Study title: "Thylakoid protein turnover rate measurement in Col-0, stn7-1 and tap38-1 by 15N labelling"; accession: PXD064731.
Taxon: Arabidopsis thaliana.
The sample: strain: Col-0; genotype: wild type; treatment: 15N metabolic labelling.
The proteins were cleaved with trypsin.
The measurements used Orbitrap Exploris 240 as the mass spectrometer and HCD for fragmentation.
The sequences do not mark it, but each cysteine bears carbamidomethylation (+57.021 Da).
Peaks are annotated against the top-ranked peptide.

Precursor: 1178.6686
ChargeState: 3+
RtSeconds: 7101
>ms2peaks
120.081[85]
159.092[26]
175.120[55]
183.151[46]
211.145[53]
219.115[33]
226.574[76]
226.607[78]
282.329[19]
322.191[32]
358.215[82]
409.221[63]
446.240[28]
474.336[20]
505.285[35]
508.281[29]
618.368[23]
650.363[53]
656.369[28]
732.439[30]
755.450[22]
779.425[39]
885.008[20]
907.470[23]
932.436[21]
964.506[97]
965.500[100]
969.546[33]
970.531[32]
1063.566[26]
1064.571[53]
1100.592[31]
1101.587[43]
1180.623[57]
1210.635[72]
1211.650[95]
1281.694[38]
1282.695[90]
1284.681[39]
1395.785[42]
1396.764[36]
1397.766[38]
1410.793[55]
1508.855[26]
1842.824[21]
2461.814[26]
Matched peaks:
120.08  immonium F
159.09  immonium W
175.12  y1
219.12  b2
322.19  y2
358.22  internal PLF
409.22  y3
446.24  b4
505.29  internal PLFF
508.28  y4
618.37  internal PLFFL
650.36  y6
656.37  b6
755.45  b7
964.51  y8
969.55  b9
1063.57  y9
1100.59  b10
1180.62  b11-NH3
1210.64  y10
1281.69  y11
Assignment: AFLNPIVDVMPVIPLFFLLLAFVWQAAVSFR - 99%
Mods: none
Elemental formula: C177H265N37O37S
Monoisotopic mass: 3532.9713 Da
Precursor mass error: +3.6 ppm
Matched intensity: 46%
Bonds covered: 15 of 30
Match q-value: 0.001
Observed mass: 3532.984 Da
Specificity: one end was not made by the enzyme
Stretches of unproven order: A1-F2, L3-N4, P5-I6, D8-V9, P11-L20, W24-Q25